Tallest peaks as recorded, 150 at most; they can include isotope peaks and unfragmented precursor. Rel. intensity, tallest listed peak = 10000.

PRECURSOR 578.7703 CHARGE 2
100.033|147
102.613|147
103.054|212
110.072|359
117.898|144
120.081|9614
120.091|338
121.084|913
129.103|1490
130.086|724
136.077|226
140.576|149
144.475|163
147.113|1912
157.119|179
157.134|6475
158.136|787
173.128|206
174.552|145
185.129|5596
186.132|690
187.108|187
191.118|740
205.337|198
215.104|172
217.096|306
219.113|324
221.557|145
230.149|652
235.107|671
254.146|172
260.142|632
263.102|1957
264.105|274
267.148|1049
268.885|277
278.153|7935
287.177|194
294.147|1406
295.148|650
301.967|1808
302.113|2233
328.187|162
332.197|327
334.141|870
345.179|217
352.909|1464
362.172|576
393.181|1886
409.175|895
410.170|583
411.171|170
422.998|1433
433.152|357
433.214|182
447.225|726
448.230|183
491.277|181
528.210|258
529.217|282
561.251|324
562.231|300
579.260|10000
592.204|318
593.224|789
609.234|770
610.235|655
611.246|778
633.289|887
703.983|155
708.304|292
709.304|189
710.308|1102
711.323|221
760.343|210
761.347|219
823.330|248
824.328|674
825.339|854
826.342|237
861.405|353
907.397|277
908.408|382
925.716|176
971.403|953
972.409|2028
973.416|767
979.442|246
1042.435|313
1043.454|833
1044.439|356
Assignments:
* 120.08 = Imm-F
* 121.08 = Imm-F+i
* 129.10 = y1-H2O
* 130.09 = y1-NH3
* 147.11 = y1
* 157.13 = a2
* 158.14 = a2+i
* 185.13 = b2
* 186.13 = b2+i
* 187.11 = internal DV-CO
* 191.12 = internal AF-CO
* 215.10 = internal DV
* 219.11 = internal AF
* 235.11 = internal FD-CO
* 260.14 = y2-H2O
* 263.10 = internal FD
* 264.11 = internal FD+i
* 278.15 = y2
* 332.20 = b3
* 334.14 = internal AFD
* 362.17 = internal FDV
* 393.18 = y3
* 447.23 = b4
* 448.23 = b4+i
* 611.25 = y4
* 710.31 = y5
* 825.34 = y6
* 826.34 = y6+i
* 972.41 = y7
* 973.42 = y7+i
* 1043.45 = y8
Best hit: LAFDVW[Dioxidation]DMK, 90%
Modified residues: dioxidation on W6; Molecular formula: C53H77N11O16S; Calculated mass: 1155.5270 Da; Error: -0.9 ppm; Explained intensity: 59%; Bonds covered: 8 of 8; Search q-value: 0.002

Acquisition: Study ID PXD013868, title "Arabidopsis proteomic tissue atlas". Organism(s): Arabidopsis thaliana. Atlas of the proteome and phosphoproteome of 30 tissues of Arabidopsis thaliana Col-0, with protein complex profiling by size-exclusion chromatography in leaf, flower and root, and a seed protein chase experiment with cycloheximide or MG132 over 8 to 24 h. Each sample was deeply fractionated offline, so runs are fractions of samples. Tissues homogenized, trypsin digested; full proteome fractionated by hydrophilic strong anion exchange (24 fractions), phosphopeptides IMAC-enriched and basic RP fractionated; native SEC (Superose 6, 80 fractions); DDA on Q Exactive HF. Sample details: strain: Columbia-0; genotype: wild type. Digestion enzyme: trypsin. Precursors were fragmented using HCD; instrument: Q Exactive HF.